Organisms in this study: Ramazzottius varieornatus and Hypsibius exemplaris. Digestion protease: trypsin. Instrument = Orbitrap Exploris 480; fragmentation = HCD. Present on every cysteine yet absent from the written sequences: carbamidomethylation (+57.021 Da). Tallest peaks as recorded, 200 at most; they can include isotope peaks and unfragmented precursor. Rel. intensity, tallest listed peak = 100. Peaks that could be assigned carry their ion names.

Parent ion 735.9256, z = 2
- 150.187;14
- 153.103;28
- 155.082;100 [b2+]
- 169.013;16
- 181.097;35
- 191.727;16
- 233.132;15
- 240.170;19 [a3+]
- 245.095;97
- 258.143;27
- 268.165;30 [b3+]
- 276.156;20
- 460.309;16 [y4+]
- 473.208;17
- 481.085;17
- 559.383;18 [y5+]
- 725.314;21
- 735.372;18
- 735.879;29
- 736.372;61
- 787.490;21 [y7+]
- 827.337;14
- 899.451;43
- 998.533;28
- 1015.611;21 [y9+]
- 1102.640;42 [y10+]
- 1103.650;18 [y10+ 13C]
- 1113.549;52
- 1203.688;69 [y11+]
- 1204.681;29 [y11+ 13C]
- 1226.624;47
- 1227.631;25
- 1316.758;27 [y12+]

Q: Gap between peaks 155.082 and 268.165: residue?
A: Spacing 113.083 -> leucine or isoleucine (L/I), residue mass 113.084.

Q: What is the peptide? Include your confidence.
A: GPLTSDIDIVLVTK 0.99